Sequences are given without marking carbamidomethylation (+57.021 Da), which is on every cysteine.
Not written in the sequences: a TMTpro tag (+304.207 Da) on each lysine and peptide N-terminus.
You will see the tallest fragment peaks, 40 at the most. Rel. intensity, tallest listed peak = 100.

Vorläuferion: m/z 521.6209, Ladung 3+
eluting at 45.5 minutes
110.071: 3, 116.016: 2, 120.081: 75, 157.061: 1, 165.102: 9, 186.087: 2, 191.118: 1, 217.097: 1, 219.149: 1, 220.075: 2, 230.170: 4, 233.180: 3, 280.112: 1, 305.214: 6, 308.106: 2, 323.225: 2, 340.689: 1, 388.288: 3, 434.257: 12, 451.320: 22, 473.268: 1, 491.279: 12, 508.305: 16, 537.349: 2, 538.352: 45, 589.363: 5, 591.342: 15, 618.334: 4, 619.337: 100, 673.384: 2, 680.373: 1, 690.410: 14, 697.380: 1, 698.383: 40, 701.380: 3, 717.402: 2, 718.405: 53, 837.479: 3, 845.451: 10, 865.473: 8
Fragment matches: {"120.081": "imm F", "186.087": "internal GQ", "280.112": "internal FC-CO", "305.214": "whole tag", "308.106": "internal FC", "340.689": "y3-H2O++", "434.257": "b1", "451.320": "y1", "473.268": "b2-H2O", "491.279": "b2", "538.352": "y2", "591.342": "a3", "619.337": "b3", "680.373": "y3-H2O", "690.410": "a4", "698.383": "y3", "701.380": "b4-NH3", "718.405": "b4", "837.479": "a5", "845.451": "y4", "865.473": "b5"}
Top candidate: EGQVFCSK (0.99)
Modifications: only the fixed ones
Elemental formula: C56[13C]14H113N13[15N]4O20S
Precursor mass error: -0.7 ppm

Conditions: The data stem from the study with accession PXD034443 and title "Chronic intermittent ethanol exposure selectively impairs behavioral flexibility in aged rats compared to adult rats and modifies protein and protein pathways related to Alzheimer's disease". Sampled organism(s): Rattus norvegicus. The sample: material: hippocampus; time: aged (70 weeks old at start); tmt mix: ethanol gavage and water gavage rats; fraction: 2. Peptides were generated by digestion with trypsin. Spectrometer: Q Exactive HF.